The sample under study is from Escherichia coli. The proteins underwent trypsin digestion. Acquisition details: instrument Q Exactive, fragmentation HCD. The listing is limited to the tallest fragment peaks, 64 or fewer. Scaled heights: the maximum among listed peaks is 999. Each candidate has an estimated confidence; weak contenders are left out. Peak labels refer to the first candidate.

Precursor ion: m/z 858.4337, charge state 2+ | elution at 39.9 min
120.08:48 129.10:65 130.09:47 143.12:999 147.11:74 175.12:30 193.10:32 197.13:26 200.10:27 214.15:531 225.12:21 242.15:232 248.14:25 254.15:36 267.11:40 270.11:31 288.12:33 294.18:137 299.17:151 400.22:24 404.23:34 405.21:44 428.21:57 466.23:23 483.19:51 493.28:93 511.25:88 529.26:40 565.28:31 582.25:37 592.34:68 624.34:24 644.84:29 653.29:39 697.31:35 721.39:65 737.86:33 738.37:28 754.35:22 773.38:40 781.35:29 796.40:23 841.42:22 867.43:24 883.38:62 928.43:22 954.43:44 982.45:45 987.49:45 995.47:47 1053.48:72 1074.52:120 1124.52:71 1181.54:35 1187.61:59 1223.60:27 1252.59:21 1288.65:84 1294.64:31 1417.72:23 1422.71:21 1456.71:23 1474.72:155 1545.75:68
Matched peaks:
147.11	y1
294.18	y2
493.28	y4
592.34	y5
721.39	y6
987.49	y8
1074.52	y9
1187.61	y10
1288.65	y11
644.84	y11^2
1474.72	y13
737.86	y13^2
1545.75	y14
773.38	y14^2
242.15	b2
299.17	b3
428.21	b4
529.26	b5
995.47	b9
1124.52	b10
1223.60	b11
1294.64	b12
129.10	y1-H2O
130.09	y1-NH3
404.23	y3-H2O
405.21	y3-NH3
841.42	y7-NH3
1456.71	y13-H2O
511.25	b5-H2O
624.34	b6-H2O
143.12	a1
214.15	a2
200.10	AQ internal
267.11	EH internal
270.11	GET-H2O internal
288.12	GET internal
120.08	imm F
Peptide matches:
* [+57.0215]-LAGETLSEHEVAQFK, 0.80
* something else, 0.20
Precursor neutral mass: 1714.853 Da